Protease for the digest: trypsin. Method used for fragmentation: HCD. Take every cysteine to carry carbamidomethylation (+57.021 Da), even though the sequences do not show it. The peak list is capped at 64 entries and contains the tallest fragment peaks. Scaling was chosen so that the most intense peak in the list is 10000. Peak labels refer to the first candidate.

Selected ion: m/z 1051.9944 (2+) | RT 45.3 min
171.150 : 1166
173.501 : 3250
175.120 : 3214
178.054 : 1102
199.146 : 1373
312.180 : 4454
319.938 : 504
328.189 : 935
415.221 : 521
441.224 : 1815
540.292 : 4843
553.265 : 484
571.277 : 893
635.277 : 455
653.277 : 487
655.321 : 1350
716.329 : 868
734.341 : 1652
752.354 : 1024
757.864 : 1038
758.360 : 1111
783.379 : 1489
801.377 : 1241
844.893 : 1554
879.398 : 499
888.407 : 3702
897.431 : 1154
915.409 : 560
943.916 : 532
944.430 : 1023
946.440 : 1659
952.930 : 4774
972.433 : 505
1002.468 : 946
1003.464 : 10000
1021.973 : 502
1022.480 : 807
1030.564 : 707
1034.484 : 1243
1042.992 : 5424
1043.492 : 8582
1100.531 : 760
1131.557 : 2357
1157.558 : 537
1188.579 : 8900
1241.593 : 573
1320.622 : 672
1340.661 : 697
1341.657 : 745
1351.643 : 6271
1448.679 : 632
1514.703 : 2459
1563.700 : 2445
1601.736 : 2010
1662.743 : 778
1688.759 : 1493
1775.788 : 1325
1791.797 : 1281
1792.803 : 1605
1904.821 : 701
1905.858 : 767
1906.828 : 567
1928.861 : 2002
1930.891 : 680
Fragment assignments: 175.12 y1 +R | 312.18 y2 +H | 441.22 y3 +E | 540.29 y4 +V | 655.32 y5 +D | 783.38 y6 +Q | 946.44 y7 +Y | 1003.46 y8 +G | 1131.56 y9 +K | 1188.58 y10 +G | 1351.64 y11 +Y | 1514.70 y12 +Y | 757.86 y12++ | 1601.74 y13 +S | 801.38 y13++ | 1688.76 y14 +S | 844.89 y14++ | 1775.79 y15 +S | 888.41 y15++ | 1904.82 y16 +E | 952.93 y16++ | 1002.47 y17++ +V | 199.15 b2 +VV | 328.19 b3 +E | 415.22 b4 +S | 752.35 b7 +SSY | 915.41 b8 +Y | 972.43 b9 +G | 1100.53 b10 +K | 1157.56 b11 +G | 1320.62 b12 +Y | 1448.68 b13 +Q | 1563.70 b14 +D | 1791.80 b16 +VE | 1928.86 b17 +H | 879.40 y15-H2O++ | 943.92 y16-H2O++ | 571.28 b6-H2O | 734.34 b7-H2O | 716.33 b13-NH3++ | 171.15 a2 | 1042.99 parent-H2O++ | 1043.49 parent-NH3++ | 758.36 y12++ 13C | 1792.80 b16 13C
ID: VVESSSYYGKGYQDVEHR (99%)
Molecular formula: C92H135N25O32
Precursor mass error: +1.8 ppm
Matched intensity: 86%
Cleavages seen: 17 of 17
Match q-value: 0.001